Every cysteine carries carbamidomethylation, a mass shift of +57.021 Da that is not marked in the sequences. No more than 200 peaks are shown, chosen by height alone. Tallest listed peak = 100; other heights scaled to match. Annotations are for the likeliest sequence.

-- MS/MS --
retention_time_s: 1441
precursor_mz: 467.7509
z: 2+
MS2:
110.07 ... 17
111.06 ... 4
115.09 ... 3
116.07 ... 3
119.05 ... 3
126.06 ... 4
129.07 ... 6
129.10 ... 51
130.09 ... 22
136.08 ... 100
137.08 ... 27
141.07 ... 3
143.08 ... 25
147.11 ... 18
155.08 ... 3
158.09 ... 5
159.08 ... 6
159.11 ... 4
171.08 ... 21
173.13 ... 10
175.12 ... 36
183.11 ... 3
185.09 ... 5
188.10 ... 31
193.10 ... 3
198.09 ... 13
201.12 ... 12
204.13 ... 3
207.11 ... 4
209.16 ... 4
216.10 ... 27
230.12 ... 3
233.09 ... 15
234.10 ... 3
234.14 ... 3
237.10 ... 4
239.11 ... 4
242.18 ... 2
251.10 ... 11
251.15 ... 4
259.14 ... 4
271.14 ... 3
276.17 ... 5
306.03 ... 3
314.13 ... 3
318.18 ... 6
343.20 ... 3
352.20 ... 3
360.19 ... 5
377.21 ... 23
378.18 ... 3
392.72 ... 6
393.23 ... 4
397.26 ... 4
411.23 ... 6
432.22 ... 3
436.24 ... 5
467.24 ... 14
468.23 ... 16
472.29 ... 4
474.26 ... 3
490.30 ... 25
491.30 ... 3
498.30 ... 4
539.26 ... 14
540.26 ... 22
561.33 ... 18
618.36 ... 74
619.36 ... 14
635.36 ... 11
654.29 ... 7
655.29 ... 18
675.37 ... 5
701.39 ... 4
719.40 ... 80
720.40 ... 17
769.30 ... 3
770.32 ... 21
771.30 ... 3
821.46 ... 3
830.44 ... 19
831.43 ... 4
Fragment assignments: y1-NH3 158.09 | y1 175.12 | a2 188.10 | b2-H2O 198.09 | b2 216.10 | internal TGA 230.12 | y2-NH3 259.14 | y2 276.17 | internal TGAL 343.20 | y3-NH3 360.19 | y3 377.21 | y4-H2O 472.29 | y4 490.30 | y5 561.33 | y6 618.36 | y6 M+1 619.36 | y7-H2O 701.39 | y7 719.40 | y7 M+1 720.40
Best match: NTTGALTTR (prob. 99%)
Formula: C37H67N13O15
Share of listed intensity explained: 38%
Bond coverage: 7 of 8
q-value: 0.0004
Organism: Homo sapiens
Neutral mass: 933.487 Da
Order not shown by the fragments: N1-T2
Probably co-isolated: LSVHTHLK [z=2] - y1 147.11 | b2 201.12 | y3 397.26 | y4 498.30 | y5 635.36 | y7 821.46

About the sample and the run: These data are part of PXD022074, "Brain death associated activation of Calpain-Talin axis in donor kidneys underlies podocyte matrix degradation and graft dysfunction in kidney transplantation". Organism(s): Homo sapiens. Sample conditions: run type: fraction series; material: kidney cortex biopsy, pooled; fraction: gel slice 06. Peptides were generated by digestion with trypsin. The peptides were measured on Q Exactive HF.